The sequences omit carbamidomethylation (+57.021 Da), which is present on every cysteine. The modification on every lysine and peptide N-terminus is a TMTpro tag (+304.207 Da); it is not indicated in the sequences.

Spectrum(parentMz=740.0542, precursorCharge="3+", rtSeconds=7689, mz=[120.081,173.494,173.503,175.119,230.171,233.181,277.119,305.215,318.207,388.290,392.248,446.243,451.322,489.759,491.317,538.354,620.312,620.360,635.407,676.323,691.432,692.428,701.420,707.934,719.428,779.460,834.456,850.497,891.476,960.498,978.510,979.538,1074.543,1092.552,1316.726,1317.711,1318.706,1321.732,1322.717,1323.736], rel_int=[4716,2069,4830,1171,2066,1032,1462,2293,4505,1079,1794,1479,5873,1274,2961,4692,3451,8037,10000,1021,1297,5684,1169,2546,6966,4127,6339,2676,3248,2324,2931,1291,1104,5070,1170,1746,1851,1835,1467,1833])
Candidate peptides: {"SVEVDGSNFEASGPSK": "99%"}
Theoretical neutral mass: 2217.1410 Da; Bonds covered: 15 of 15; Species: Mus musculus; Stretches of unproven order: none
Peaks accounted for:
451.32 → y1
538.35 → y2
635.41 → y3
318.21 → y3++
692.43 → y4
779.46 → y5
850.50 → y6
979.54 → y7
392.25 → b1
491.32 → b2
620.36 → b3
719.43 → b4
834.46 → b5
891.48 → b6
978.51 → b7
1092.55 → b8
701.42 → b4-H2O
960.50 → b7-H2O
1074.54 → b8-H2O
691.43 → a4
277.12 → internal FE
120.08 → immonium F
305.22 → cleaved tag

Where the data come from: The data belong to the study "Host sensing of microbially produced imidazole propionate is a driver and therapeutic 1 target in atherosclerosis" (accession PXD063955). This one is from Mus musculus. Peptides were generated by digestion with trypsin. MS2 spectra: HCD, acquired on Orbitrap Fusion.